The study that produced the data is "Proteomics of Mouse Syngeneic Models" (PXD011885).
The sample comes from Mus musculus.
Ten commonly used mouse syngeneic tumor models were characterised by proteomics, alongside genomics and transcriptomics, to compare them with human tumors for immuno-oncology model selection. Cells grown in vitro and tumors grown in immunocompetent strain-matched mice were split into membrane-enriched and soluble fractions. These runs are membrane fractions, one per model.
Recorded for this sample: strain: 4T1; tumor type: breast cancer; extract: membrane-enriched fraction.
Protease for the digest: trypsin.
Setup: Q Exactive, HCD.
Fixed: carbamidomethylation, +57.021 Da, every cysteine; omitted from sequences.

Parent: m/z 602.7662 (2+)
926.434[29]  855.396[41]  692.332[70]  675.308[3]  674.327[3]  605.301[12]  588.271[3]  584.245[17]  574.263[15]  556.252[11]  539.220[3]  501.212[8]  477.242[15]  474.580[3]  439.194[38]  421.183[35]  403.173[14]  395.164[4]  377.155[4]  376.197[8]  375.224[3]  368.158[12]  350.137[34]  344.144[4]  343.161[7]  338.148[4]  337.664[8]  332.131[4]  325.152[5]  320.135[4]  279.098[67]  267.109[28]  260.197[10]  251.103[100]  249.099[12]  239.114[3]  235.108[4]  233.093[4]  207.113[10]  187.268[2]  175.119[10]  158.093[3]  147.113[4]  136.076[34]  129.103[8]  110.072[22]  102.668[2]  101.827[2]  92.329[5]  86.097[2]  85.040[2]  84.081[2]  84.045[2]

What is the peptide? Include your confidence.
DYAYSQTSGGR
Confidence: confident
Close rivals: -

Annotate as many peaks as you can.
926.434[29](y_9)  855.396[41](y_8)  692.332[70](y_7)  675.308[3](y_7-NH3)  674.327[3](y_7-H2O)  605.301[12](y_6)  588.271[3](y_6-NH3)  584.245[17](unassigned)  574.263[15](unassigned)  556.252[11](unassigned)  539.220[3](unassigned)  501.212[8](unassigned)  477.242[15](y_5)  474.580[3](unassigned)  439.194[38](unassigned)  421.183[35](unassigned)  403.173[14](unassigned)  395.164[4](unassigned)  377.155[4](unassigned)  376.197[8](y_4)  375.224[3](unassigned)  368.158[12](unassigned)  350.137[34](b_3)  344.144[4](unassigned)  343.161[7](unassigned)  338.148[4](unassigned)  337.664[8](y_7-H2O²⁺)  332.131[4](unassigned)  325.152[5](unassigned)  320.135[4](unassigned)  279.098[67](b_2)  267.109[28](unassigned)  260.197[10](unassigned)  251.103[100](a_2)  249.099[12](unassigned)  239.114[3](unassigned)  235.108[4](YA internal)  233.093[4](unassigned)  207.113[10](YA-CO internal)  187.268[2](unassigned)  175.119[10](y_1)  158.093[3](y_1-NH3)  147.113[4](unassigned)  136.076[34](immonium Y)  129.103[8](unassigned)  110.072[22](unassigned)  102.668[2](unassigned)  101.827[2](unassigned)  92.329[5](unassigned)  86.097[2](unassigned)  85.040[2](unassigned)  84.081[2](unassigned)  84.045[2](immonium Q-NH3)

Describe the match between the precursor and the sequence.
Taking 602.7651 as the calculated m/z, the error equals +1.8 ppm.

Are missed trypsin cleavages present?
No site was missed.

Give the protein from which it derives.
Integrin alpha-2 (Itga2, Q62469), residues 258 to 268.